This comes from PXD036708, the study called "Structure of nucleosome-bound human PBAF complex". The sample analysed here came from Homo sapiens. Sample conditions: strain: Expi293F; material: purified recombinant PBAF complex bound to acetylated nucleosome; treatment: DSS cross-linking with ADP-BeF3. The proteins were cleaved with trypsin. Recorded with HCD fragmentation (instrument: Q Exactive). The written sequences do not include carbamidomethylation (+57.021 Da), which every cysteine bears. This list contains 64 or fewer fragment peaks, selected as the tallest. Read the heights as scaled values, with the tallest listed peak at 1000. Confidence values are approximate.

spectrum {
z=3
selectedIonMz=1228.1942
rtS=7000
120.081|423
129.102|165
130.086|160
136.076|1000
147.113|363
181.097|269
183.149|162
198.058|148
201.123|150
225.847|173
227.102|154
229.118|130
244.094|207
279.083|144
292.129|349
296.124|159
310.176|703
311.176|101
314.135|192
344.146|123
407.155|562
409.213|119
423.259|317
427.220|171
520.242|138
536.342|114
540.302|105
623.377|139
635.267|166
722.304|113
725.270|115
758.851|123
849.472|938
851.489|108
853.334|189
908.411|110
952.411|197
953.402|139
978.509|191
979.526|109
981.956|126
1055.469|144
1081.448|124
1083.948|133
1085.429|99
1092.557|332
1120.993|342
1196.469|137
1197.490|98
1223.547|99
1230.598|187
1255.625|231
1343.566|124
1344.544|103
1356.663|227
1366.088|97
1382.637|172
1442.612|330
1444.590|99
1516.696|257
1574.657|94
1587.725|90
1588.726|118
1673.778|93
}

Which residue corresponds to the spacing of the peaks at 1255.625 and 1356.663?
The gap comes to 101.038. The residue that fits is threonine (T), residue mass 101.048.

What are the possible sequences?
{"YQDIDSMVEDFVMM(+15.99)FNNACTYNEPESLIYK": "probable, 85%", "YQDIDSMVEDFVM(+15.99)MFNNACTYNEPESLIYK": "outside chance, 15%"}

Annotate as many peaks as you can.
147.113 [y1], 310.176 [y2], 423.259 [y3], 536.342 [y4], 623.377 [y5], 849.472 [y7], 978.509 [y8], 1092.557 [y9], 1255.625 [y10], 1356.663 [y11], 1516.696 [y12], 758.851 [y12²⁺], 1587.725 [y13], 908.411 [y15²⁺], 981.956 [y16²⁺], 1055.469 [y17²⁺], 1120.993 [y18²⁺], 1366.088 [y22²⁺], 292.129 [b2], 407.155 [b3], 520.242 [b4], 635.267 [b5], 722.304 [b6], 853.334 [b7], 952.411 [b8], 1081.448 [b9], 1196.469 [b10], 1442.612 [b12], 129.102 [y1-H2O], 130.086 [y1-NH3], 201.123 [int SL], 227.102 [int EP], 229.118 [int DI], 244.094 [int QD], 279.083 [int MM(+15.99)], 296.124 [int PES-H2O], 314.135 [int PES], 344.146 [int DID], 427.220 [int PESL], 540.302 [int PESLI], 120.081 [F immonium], 136.076 [Y immonium], 1588.726 [y13+i]

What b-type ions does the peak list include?
b2, b3, b4, b5, b6, b7, b8, b9, b10 and b12.

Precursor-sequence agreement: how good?
The calculated m/z comes out at 1228.1959, for an error of -1.4 ppm.

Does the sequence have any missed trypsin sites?
No site was missed.